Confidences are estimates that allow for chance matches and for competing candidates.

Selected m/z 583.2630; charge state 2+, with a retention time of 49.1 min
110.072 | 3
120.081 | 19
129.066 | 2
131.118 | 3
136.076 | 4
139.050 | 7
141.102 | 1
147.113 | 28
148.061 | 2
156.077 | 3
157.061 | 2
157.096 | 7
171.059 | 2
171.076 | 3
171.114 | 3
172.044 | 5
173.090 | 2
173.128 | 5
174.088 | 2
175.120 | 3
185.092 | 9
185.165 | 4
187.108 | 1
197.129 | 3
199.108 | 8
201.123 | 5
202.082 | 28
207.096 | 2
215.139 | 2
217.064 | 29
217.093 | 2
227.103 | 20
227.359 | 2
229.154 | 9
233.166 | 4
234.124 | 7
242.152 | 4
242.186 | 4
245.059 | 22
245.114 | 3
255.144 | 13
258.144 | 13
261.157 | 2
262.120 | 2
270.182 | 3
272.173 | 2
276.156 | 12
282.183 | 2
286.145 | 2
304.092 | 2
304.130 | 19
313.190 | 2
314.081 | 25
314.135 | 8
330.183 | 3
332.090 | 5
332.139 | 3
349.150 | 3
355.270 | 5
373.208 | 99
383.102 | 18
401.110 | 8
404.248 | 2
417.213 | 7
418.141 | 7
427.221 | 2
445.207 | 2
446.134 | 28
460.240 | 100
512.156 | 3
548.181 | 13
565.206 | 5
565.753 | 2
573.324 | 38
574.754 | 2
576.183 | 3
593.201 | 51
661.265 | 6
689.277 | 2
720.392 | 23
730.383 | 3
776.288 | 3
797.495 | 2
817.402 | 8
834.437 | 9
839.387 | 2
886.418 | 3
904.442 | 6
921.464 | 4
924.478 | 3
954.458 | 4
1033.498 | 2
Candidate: C[+39.9949]TSNFLSPEK
How sure: 0.75
Identified fragments: 120.081 is Imm-F, 147.113 is y1, 157.096 is internal SP-CO, 173.128 is internal LS-CO, 174.088 is internal SN-CO, 185.092 is internal SP, 199.108 is internal PE-CO, 201.123 is internal LS, 202.082 is internal SN, 217.064 is a2, 227.103 is internal PE, 234.124 is internal NF-CO, 245.059 is b2, 258.144 is y2-H2O, 262.120 is internal NF, 276.156 is y2, 304.092 is a3, 314.081 is b3-H2O, 314.135 is internal SPE, 332.090 is b3, 349.150 is internal SNF, 373.208 is y3, 418.141 is a4, 427.221 is internal LSPE, 446.134 is b4, 460.240 is y4, 565.206 is a5, 573.324 is y5, 574.754 is p-NH3++, 593.201 is b5, 720.392 is y6, 776.288 is b7-NH3, 817.402 is y7-NH3, 834.437 is y7, 904.442 is y8-NH3, 921.464 is y8

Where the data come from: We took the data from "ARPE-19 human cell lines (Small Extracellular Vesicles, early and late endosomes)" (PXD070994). The sample is from Homo sapiens. Conditions of this sample: strain: ARPE-19; material: late endosomes; genotype: wild type. Protein digestion was performed with trypsin. Instrument used: Q Exactive HF.